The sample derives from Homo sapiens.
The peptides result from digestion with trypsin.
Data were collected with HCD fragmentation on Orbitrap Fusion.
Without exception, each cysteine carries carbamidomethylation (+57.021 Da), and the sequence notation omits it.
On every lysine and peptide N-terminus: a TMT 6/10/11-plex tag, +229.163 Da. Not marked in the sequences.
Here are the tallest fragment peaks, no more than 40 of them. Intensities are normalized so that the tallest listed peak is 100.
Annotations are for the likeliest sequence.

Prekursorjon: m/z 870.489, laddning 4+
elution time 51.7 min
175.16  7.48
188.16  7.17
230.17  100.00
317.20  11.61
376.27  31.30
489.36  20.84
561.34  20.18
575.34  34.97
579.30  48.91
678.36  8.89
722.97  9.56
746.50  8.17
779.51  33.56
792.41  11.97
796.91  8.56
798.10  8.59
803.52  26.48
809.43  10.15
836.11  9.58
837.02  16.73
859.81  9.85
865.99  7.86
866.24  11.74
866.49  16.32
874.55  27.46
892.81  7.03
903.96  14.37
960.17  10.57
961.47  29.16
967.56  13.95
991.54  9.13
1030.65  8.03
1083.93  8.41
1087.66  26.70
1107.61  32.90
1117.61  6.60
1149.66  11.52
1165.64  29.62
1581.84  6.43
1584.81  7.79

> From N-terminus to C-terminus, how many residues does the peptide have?
Residues: 25.

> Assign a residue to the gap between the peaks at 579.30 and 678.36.
The step is 99.06; valine (V) has residue mass 99.07 and matches it.

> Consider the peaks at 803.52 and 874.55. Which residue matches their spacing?
The residue matching the gap of 71.03 is alanine (A), residue mass 71.04.

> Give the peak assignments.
[(230.17, "cleaved tag"), (317.20, "b1"), (376.27, "y1"), (489.36, "y2"), (575.34, "b6++"), (579.30, "b3"), (678.36, "b4"), (722.97, "y11++"), (746.50, "y5"), (779.51, "y12++"), (792.41, "b5"), (796.91, "b10++"), (798.10, "b15+++"), (803.52, "y6"), (836.11, "b17+++"), (837.02, "y13++"), (865.99, "precursor-H2O++++"), (866.24, "precursor-NH3++++"), (866.49, "precursor-NH3++++ M+1"), (874.55, "y7"), (892.81, "b19+++"), (903.96, "b12++"), (961.47, "b13++"), (967.56, "y22+++"), (1030.65, "y9"), (1087.66, "y10"), (1149.66, "b6"), (1165.64, "y19++")]

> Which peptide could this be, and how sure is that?
SFDVNKPGCEVDDLKGGVAGGSILK
Confidence in the match: 99%
Not ruled out: none